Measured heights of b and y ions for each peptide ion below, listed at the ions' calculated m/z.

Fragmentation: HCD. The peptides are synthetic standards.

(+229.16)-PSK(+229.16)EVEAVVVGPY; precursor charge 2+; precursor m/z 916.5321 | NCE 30
279.13	350	y2
336.16	190	y3
435.22	40	y4
534.29	20	y5
564.84	80	b6^2
600.36	260	b7^2
649.89	719	b8^2
699.42	999	b9^2
748.96	529	b10^2
777.47	320	b11^2
900.56	20	b4
999.62	20	b5
1128.67	40	b6
1199.70	70	b7
1298.77	140	b8
1397.84	140	b9
1496.91	80	b10
1553.93	70	b11

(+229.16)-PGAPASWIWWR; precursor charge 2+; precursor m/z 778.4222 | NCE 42
175.12	919	y1
327.22	60	b1
361.20	260	y2
384.24	859	b2
455.28	999	b3
547.28	250	y3
552.33	50	b4
623.37	350	b5
660.36	130	y4
710.40	839	b6
846.44	80	y5
896.48	500	b7
933.47	60	y6
1009.57	270	b8
1101.56	350	y8
1172.60	80	y9
1195.65	50	b9
1229.62	90	y10

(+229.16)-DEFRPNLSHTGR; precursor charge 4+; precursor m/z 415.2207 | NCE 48
167.10	40	y3^2
175.12	859	y1
232.14	559	y2
235.63	70	y4^2
279.14	140	y5^2
333.19	999	y3
345.20	979	b1
389.21	370	b4^2
437.73	70	b5^2
470.25	300	y4
474.24	899	b2
494.76	370	b6^2
495.25	200	b11^3
557.28	130	y5
621.31	310	b3
670.36	70	y6

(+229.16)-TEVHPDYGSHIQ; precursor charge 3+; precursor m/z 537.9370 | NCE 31
147.08	410	y1
260.16	240	y2
331.22	20	b1
348.70	180	b4^2
397.22	80	y3
454.74	190	b6^2
458.71	380	y8^2
460.26	480	b2
484.25	20	y4
536.27	110	b7^2
541.27	90	y5
559.33	999	b3
564.78	270	b8^2
576.78	20	y10^2
608.30	669	b9^2
676.83	539	b10^2
696.39	949	b4
704.34	230	y6
733.37	40	b11^2
819.36	210	y7
908.47	60	b6
916.42	460	y8
1053.47	20	y9
1071.53	30	b7
1128.55	40	b8
1215.58	120	b9

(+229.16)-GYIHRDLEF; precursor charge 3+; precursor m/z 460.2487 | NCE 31
166.09	500	y1
287.19	50	b1
350.70	30	b4^2
408.70	30	y6^2
428.75	80	b5^2
450.26	330	b2
486.27	969	b6^2
542.81	410	b7^2
563.34	170	b3
607.33	999	b8^2
679.34	90	y5
700.40	30	b4
816.40	110	y6

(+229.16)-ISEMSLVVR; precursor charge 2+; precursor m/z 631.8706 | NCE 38
175.12	999	y1
274.19	60	y2
343.25	370	b1
373.26	30	y3
417.23	70	y7^2
486.34	50	y4
559.33	250	b3
690.37	130	b4
704.41	180	y6
777.40	370	b5
890.49	410	b6
920.49	500	y8
989.55	290	b7
1088.62	120	b8

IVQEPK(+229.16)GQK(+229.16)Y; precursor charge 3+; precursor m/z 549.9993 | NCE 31
182.08	40	y1
213.16	80	b2
341.22	70	b3
539.34	90	y2
589.87	999	y6^2
654.39	270	y7^2
718.42	529	y8^2
767.95	70	y9^2

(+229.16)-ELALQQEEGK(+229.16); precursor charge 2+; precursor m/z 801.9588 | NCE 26
359.21	949	b1
376.28	250	y1
433.30	899	y2
472.30	749	b2
543.33	999	b3
562.34	619	y3
656.42	839	b4
691.38	420	y4
784.48	689	b5
819.44	649	y5
912.54	420	b6
947.50	679	y6
1041.58	230	b7
1060.58	579	y7
1131.62	639	y8
1170.62	450	b8
1244.70	619	y9

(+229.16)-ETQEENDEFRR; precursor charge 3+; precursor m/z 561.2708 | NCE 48
166.11	30	y2^2
175.12	999	y1
239.65	310	y3^2
304.17	350	y4^2
331.22	330	y2
359.21	599	b1
361.68	40	y5^2
418.70	100	y6^2
460.26	559	b2
478.29	120	y3
483.23	50	y7^2
547.75	10	y8^2
588.32	460	b3
607.33	60	y4
662.30	100	y10^2
717.36	250	b4
722.36	10	y5
846.40	60	b5
960.45	20	b6
1075.47	40	b7

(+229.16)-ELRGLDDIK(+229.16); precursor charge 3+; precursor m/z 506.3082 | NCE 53
314.70	220	b3^2
343.21	80	b4^2
359.21	999	b1
360.21	130	y4^2
376.28	689	y1
399.76	20	b5^2
457.27	250	b6^2
472.30	330	b2
489.36	240	y2
514.78	190	b7^2
604.39	90	y3
628.40	10	b3
685.42	30	b4
719.41	60	y4
798.50	10	b5
889.52	20	y6
913.53	20	b6
1028.56	30	b7

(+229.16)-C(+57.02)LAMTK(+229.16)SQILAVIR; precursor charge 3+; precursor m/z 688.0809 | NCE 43
175.12	999	y1
288.20	80	y2
387.27	50	y3
390.20	529	b1
458.31	100	y4
503.28	230	b2
571.39	150	y5
574.32	290	b3
582.34	160	b6^2
625.85	70	b7^2
628.92	20	y9^2
679.44	60	y10^2
684.48	50	y6
689.88	440	b8^2
705.36	110	b4
744.96	50	y11^2
746.43	290	b9^2
780.48	60	y12^2
802.97	190	b10^2
812.54	30	y7
837.02	60	y13^2
838.49	150	b11^2
899.57	110	y8
1488.91	30	y11

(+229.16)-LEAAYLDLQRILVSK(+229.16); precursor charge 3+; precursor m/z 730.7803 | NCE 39
343.25	190	b1
376.28	121	y1
463.31	276	y2
472.30	207	b2
472.83	34	y6^2
536.86	17	y7^2
543.33	103	b3
562.38	172	y3
593.40	999	y8^2
614.37	155	b4
650.91	34	y9^2
675.46	155	y4
701.90	103	b10^2
707.45	17	y10^2
758.44	17	b11^2
777.43	103	b5
788.54	86	y5
788.98	34	y11^2
814.98	17	b12^2
824.50	34	y12^2
860.02	86	y13^2
864.52	17	b13^2
890.52	34	b6
924.54	103	y14^2
1005.55	207	b7
1118.63	17	b8

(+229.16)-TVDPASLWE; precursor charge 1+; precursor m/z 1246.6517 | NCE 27
331.22	30	b1
430.29	80	b2
545.31	999	b3
642.37	20	b4
702.35	100	y6
713.40	140	b5
800.44	200	b6
817.37	20	y7
913.52	410	b7
1099.60	310	b8